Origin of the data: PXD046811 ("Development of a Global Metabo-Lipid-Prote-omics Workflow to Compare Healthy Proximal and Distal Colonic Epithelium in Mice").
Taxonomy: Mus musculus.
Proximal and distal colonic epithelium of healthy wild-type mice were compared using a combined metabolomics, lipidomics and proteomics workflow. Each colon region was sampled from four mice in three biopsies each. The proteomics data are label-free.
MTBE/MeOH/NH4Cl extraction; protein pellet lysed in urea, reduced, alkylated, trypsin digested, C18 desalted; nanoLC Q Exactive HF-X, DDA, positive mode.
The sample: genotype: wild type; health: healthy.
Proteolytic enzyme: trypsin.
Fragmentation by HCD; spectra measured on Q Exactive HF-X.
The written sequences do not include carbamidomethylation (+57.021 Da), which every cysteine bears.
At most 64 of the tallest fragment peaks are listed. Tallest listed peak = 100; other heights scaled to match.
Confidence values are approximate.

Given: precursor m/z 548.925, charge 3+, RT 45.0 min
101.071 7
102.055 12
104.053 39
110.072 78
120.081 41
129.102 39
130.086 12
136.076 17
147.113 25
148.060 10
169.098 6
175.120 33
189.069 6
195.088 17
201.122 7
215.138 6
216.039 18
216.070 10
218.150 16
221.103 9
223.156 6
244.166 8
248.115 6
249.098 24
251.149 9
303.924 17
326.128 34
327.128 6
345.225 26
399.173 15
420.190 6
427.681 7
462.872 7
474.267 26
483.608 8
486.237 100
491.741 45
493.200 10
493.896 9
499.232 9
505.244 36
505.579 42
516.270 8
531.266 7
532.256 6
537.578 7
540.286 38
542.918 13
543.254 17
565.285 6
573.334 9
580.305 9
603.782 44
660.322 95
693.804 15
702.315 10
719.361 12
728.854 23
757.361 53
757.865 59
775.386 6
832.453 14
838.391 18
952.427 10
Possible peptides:
* MGHLCRDDSVEGLR (99%)
Mods: only the fixed ones; Explained intensity: 57%; Backbone bonds with an ion: 10 of 13; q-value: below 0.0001; From protein: Vacuolar protein-sorting-associated protein 36 (Vps36, Q91XD6); Protein positions: 363-376; Protein's organism: Mus musculus; Neutral mass: 1643.753 Da; Residues whose order the peaks leave open: C5-D7, G12-L13
Annotation:
* 102.055 = imm. E
* 104.053 = imm. M
* 110.072 = imm. H
* 175.120 = y_1
* 189.069 = b_2
* 326.128 = b_3
* 345.225 = y_3
* 474.267 = y_4
* 486.237 = y_12 3+
* 493.200 = b_8 2+
* 505.244 = y_13 3+
* 505.579 = y_13 3+ isotope
* 542.918 = precursor-H2O 3+
* 543.254 = precursor-NH3 3+
* 573.334 = y_5
* 603.782 = y_10 2+
* 660.322 = y_11 2+
* 728.854 = y_12 2+
* 757.361 = y_13 2+
* 757.865 = y_13 2+ isotope
* 775.386 = y_7